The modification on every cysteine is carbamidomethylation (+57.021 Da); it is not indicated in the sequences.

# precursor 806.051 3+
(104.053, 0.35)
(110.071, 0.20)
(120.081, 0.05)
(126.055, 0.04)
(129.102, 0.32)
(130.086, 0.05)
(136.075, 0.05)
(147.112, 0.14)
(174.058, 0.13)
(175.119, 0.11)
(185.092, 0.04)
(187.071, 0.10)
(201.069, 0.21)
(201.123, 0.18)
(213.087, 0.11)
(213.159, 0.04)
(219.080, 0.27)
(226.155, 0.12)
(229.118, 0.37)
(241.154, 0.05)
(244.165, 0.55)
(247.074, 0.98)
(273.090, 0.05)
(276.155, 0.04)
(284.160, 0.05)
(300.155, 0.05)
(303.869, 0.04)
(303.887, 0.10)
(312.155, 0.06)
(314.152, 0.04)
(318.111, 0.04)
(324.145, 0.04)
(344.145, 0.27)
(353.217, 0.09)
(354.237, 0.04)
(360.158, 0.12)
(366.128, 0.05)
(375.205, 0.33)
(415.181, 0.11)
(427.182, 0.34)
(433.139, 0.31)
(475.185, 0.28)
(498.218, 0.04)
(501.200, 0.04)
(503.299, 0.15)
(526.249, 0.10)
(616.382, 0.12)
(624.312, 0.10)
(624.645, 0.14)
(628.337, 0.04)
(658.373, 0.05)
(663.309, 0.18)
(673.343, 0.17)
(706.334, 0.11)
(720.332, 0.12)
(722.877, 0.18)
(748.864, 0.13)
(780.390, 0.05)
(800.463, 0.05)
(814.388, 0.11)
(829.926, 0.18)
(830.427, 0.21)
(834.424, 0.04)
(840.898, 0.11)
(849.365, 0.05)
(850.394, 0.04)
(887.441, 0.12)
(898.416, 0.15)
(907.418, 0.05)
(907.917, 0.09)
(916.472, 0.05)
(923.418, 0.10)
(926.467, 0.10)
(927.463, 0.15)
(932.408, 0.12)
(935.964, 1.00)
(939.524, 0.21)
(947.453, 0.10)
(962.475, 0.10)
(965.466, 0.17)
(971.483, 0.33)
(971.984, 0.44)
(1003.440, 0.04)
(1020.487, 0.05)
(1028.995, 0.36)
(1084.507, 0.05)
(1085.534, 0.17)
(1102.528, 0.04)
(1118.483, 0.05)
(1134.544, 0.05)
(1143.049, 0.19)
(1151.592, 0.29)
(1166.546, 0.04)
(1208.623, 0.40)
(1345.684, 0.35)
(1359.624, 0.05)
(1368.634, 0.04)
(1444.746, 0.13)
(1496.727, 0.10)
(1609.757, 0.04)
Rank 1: MDIDAPDVDVHGPDWHLKMPK
Match confidence: almost certain, 99%
Alternative assignments: none
Mods: none; Chemical formula: C107H162N28O32S2; Calculated mass: 2415.1351 Da; Explained intensity: 72%; Backbone bonds with an ion: 18 of 20; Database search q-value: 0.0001; From protein: Neuroblast differentiation-associated protein AHNAK (AHNAK, Q09666); Neutral mass: 2415.131 Da; Order not shown by the fragments: P13-D14, W15-H16
Fragment ions: 104.053 -> imm(M), 110.071 -> imm(H), 129.102 -> y1-18, 130.086 -> y1-17, 147.112 -> y1, 185.092 -> PD-28 internal, 187.071 -> DA internal, 201.123 -> DI-28 internal, 213.087 -> PD internal, 219.080 -> a2, 226.155 -> y2-18, 229.118 -> DI internal, 244.165 -> y2, 247.074 -> b2, 300.155 -> IDA internal, 312.155 -> PDV internal, 324.145 -> WH internal, 344.145 -> DID internal, 360.158 -> b3, 375.205 -> y3, 415.181 -> DIDA internal, 427.182 -> PDVD internal, 475.185 -> b4, 503.299 -> y4, 526.249 -> PDVDV internal, 616.382 -> y5, 663.309 -> PDVDVH internal, 673.343 -> y11(2+), 722.877 -> y12(2+), 780.390 -> y13(2+), 829.926 -> y14(2+), 830.427 -> y14(2+) M+1, 887.441 -> y15(2+), 935.964 -> y16(2+), 939.524 -> y7, 962.475 -> y17-18(2+), 971.483 -> y17(2+), 971.984 -> y17(2+) M+1, 1020.487 -> y18-17(2+), 1028.995 -> y18(2+), 1085.534 -> y19(2+), 1134.544 -> y20-17(2+), 1143.049 -> y20(2+), 1151.592 -> y9, 1208.623 -> y10, 1345.684 -> y11, 1444.746 -> y12

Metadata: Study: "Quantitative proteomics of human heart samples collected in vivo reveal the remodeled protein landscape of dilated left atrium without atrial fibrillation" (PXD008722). The sample originates from Homo sapiens. Tissue homogenized, TCA precipitated, reduced/alkylated, Lys-C/trypsin in-solution digest, C18 SepPak desalting, high-pH reversed-phase prefractionation into 12 fractions; nano-LC C18 1 h gradient, Q Exactive HF, positive ESI, data-dependent Top12 HCD. Sample details: material: right atrium biopsy; clinical group: mitral valve regurgitation; fraction: 2. Enzyme used for proteolysis: trypsin. The fragments were produced by HCD.